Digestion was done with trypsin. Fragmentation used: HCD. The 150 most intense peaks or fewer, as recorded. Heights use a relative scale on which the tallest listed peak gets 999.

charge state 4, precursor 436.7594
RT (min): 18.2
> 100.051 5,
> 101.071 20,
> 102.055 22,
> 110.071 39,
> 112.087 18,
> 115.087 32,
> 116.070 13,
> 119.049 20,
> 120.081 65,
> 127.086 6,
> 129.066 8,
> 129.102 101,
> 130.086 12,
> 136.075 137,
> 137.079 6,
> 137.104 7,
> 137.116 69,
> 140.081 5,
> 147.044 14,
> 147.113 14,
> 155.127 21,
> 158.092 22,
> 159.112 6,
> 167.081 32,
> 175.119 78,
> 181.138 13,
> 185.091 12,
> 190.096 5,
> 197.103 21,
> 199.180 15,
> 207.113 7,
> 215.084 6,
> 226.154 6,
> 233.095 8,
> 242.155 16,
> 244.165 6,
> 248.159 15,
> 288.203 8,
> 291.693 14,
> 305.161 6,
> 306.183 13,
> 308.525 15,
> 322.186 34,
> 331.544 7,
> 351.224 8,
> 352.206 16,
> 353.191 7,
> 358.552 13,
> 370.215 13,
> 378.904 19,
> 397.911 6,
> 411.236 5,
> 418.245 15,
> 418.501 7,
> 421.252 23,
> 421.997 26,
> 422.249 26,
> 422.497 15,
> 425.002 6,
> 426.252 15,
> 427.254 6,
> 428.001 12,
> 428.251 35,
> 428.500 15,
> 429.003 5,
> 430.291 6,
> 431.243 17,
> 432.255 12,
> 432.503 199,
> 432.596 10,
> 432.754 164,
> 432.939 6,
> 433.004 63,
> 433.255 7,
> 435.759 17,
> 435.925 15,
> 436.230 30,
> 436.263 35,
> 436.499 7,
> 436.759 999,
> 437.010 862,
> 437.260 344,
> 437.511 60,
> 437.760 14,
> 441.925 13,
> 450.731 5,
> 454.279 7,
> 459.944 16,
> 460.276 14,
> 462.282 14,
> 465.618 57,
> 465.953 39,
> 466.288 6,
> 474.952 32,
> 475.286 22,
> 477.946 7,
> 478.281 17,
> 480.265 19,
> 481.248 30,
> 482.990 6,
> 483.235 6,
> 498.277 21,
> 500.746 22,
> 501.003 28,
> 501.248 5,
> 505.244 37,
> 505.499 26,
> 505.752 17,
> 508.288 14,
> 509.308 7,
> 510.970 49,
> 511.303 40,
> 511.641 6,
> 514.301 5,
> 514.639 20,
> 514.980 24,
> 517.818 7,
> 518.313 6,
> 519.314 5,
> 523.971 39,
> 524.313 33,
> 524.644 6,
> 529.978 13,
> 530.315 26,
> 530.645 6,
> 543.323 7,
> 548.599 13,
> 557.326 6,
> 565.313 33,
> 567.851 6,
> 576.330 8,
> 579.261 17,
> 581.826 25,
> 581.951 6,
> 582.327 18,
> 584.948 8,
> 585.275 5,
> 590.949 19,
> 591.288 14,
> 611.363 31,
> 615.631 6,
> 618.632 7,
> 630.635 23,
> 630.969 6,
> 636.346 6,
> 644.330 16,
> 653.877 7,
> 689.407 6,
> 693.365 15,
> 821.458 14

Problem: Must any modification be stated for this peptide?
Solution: No modifications to list.

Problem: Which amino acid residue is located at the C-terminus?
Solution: Arginine [R].

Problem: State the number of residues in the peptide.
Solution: Residue count: 16.

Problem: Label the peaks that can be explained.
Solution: 175.119 = y1+; 322.186 = y2+; 421.252 = y3+; 508.288 = y4+; 565.313 = y5+; 636.346 = y6+; 693.365 = y7+; 821.458 = y8+; 411.236 = y8++; 581.826 = y11++; 477.946 = y13+++; 510.970 = y14+++; 291.693 = b5++; 462.282 = b8++; 308.525 = b8+++; 351.224 = b9+++; 441.925 = b13+++; 474.952 = b14+++; 523.971 = b15+++; 158.092 = y1-NH3+; 305.161 = y2-NH3+; 197.103 = b2-NH3+; 517.818 = b9-NH3++; 653.877 = b13-NH3++; 432.255 = precursor-H2O++++; 432.503 = precursor-NH3++++; 436.759 = precursor++++; 101.071 = imm(Q); 112.087 = imm(R-NH3); 120.081 = imm(F); 432.754 = precursor-NH3++++ isotope; 433.004 = precursor-NH3++++ 2nd isotope; 433.255 = precursor-NH3++++ 3rd isotope; 437.010 = precursor++++ isotope; 437.260 = precursor++++ 2nd isotope; 437.511 = precursor++++ 3rd isotope; 475.286 = b14+++ isotope; 511.303 = y14+++ isotope; 511.641 = y14+++ 2nd isotope; 582.327 = y11++ isotope

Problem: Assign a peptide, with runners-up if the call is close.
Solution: GRVIRGQRKGAGSVFR, probability 99%

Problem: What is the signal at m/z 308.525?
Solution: m/z: 308.525 | Ion: b8+++ | Description: the first 8 residues (GRVIRGQR), charge 3+

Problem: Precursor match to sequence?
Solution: The error is -2.5 ppm, given a calculated m/z of 436.7605.